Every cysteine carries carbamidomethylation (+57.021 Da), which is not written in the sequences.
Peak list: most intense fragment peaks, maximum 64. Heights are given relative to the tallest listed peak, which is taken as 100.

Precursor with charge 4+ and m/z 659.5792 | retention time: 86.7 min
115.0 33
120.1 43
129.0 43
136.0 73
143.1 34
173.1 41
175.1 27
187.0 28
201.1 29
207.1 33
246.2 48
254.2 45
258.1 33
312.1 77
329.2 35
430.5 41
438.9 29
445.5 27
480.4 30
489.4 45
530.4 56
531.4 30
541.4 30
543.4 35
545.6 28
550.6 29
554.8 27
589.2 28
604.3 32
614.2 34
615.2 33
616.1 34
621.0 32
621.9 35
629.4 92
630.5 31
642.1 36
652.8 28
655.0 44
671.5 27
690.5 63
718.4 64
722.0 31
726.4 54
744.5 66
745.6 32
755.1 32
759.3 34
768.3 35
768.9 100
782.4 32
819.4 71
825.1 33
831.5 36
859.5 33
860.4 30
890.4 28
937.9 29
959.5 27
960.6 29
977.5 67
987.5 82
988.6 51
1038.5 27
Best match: RPYIVDDQLGVATVMSATGSFDHR - 99%
PTMs: none
Formula: C114H179N33O37S
Theoretical neutral mass: 2634.2860 Da
Backbone bonds with an ion: 15 of 23
Assigned peaks: b5 at 629.4 | b8 at 987.5 | y2 at 312.1 | immonium Y at 136.0 | y7 at 819.4 | y9 at 977.5 | b6 at 744.5 | y6 at 718.4 | y13++ at 690.5 | b4 at 530.4 | b6-H2O at 726.4 | b8 iso1 at 988.6 | b2 at 254.2 | y12++ at 655.0 | immonium F at 120.1 | b7++ at 430.5 | y16++ at 825.1 | b7 at 859.5 | b6 iso1 at 745.6 | b5 iso1 at 630.5 | y16+++ or b9++ at 550.6 | y18-NH3++ or y18-H2O++ at 937.9 | y8 at 890.4 | y10++ at 554.8 | y1 at 175.1 | y9-H2O or b18++ at 959.5

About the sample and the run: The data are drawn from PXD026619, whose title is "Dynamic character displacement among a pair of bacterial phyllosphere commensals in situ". The study's record names Rhizobium sp. Leaf68 and Sphingomonas sp. Leaf257. Digestion of the proteins employed trypsin. Instrument used: Orbitrap Fusion. Fragmentation used: HCD. MS2 resolution: low (0.5 m/z tolerance).